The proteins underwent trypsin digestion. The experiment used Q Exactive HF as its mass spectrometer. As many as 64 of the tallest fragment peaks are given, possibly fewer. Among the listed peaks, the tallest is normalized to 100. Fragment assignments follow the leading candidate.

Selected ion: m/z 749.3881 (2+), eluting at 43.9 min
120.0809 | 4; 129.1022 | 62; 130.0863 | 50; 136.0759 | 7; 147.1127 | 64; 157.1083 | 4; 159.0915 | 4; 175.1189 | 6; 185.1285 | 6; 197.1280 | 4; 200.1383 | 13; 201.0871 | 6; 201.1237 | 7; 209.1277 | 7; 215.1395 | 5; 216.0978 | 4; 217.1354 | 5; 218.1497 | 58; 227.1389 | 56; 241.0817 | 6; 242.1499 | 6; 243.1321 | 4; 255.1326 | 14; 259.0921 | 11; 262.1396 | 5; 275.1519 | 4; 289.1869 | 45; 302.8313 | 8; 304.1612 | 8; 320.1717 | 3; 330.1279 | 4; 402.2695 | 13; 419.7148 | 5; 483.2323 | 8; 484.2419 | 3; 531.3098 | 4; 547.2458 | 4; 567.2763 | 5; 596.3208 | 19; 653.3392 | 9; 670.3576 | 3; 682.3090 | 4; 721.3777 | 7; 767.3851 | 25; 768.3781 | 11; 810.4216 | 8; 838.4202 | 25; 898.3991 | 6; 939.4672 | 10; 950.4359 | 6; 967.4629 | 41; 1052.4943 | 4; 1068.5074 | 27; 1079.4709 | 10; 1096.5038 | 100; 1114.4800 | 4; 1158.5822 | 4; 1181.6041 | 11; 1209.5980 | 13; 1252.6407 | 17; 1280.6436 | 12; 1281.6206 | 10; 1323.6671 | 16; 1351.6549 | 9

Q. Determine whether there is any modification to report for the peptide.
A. No reportable modification.

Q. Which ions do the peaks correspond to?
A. y1 +K = 147.1127 | y2 +A = 218.1497 | y3 +A = 289.1869 | y4 +I = 402.2695 | y5 +E = 531.3098 | b2 +RY = 320.1717 | b3 +Y = 483.2323 | b4 +L = 596.3208 | b5 +G = 653.3392 | b6 +N = 767.3851 | b7 +A = 838.4202 | b7^2+ = 419.7148 | b8 +E = 967.4629 | b8^2+ = 484.2419 | b9 +E = 1096.5038 | b10 +I = 1209.5980 | b11 +A = 1280.6436 | b12 +A = 1351.6549 | y1-H2O = 129.1022 | y1-NH3 = 130.0863 | y2-H2O = 200.1383 | y2-NH3 = 201.1237 | y12-H2O = 1323.6671 | b8-NH3 = 950.4359 | b9-NH3 = 1079.4709 | a7 = 810.4216 | a8 = 939.4672 | a9 = 1068.5074 | int IA = 185.1285 | int AE = 201.0871 | int EI-CO = 215.1395 | int EE-H2O = 241.0817 | int EI = 243.1321 | int EE = 259.0921 | int AEE = 330.1279 | imm(Y) = 136.0759

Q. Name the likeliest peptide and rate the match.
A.
1. RYYLGNAEEIAAK - 99%

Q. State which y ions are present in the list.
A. y1, y2, y3, y4 and y5.

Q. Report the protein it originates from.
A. 2,3-bisphosphoglycerate-dependent phosphoglycerate mutase (gpmA, B4EST0, Proteus mirabilis), residues 227 to 239.

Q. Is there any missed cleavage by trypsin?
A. It contains 1, located after R1.

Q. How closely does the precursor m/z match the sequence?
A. The deviation from the calculated m/z of 749.3884 is -0.5 ppm.